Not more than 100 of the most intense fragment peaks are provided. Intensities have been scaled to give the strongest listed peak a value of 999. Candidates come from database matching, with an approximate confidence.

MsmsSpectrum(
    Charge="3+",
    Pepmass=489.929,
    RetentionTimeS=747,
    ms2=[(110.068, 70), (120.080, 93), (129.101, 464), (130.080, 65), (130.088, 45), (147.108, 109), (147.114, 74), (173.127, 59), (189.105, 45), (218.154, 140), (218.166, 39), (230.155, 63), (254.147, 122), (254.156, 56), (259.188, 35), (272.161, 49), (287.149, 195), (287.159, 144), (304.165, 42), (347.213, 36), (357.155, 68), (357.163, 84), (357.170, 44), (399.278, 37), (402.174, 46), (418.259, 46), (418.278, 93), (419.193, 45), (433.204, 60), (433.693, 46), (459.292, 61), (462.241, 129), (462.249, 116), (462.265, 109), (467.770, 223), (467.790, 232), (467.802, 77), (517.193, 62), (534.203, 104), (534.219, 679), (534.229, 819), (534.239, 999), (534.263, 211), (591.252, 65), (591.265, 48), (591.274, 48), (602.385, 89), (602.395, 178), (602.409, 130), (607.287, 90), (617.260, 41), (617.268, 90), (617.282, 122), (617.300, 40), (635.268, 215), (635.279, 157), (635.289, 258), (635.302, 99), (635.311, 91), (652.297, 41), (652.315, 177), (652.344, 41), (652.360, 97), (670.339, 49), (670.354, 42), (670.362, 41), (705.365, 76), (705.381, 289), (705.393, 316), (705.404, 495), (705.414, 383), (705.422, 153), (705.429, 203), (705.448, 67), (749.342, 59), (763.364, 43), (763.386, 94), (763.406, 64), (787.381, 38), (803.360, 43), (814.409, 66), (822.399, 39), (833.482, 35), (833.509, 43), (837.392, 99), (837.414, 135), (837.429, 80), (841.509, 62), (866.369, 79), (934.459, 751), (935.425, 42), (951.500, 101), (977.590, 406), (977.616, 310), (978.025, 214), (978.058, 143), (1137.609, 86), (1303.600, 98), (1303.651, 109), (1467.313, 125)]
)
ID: FRDDTKCLASIAK
Probability: 99%
Mods: none
Formula: C63H106N18O20S
Calculated mass: 1466.7551 Da
Bond coverage: 9 of 12
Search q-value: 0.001
Protein: Serotransferrin (TF, Q29443)
Position in protein: 657-669
Protein's organism: Bos taurus
Residues the ladder does not order: F1-R2, L8-A9, S10-I11
Fragment ions:
m/z 120.080: Imm-F
m/z 129.101: y1-H2O
m/z 130.088: y1-NH3
m/z 147.114: y1
m/z 218.154: y2
m/z 254.147: internal-LAS-H2O
m/z 272.161: internal-LAS
m/z 287.149: b2-NH3
m/z 304.165: b2
m/z 402.174: b3-NH3
m/z 418.259: y4
m/z 419.193: b3
m/z 433.693: b7++
m/z 467.770: y9++
m/z 517.193: b4-NH3
m/z 534.229: b4
m/z 602.385: y6
m/z 607.287: a5
m/z 617.268: b5-H2O
m/z 617.300: b11-NH3++
m/z 635.279: b5
m/z 652.315: b12-H2O++
m/z 652.344: y12-NH3++
m/z 705.393: y7
m/z 763.364: b6
m/z 833.482: y8
m/z 866.369: b7
m/z 1303.651: b12-H2O

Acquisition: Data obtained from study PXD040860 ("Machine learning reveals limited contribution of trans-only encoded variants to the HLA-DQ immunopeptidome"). Taxonomy: Homo sapiens. Recorded for this sample: run type: fraction series; strain: IHW09075; material: HLA-homozygous B lymphoblastoid cells; medium: RPMI with 15% fetal bovine serum and sodium pyruvate; extract: HLA-DQ-bound peptides (SPVL3 antibody affinity eluate); fraction: RP-HPLC fraction 19. The samples were not digested with a protease. Recorded on TripleTOF 5600.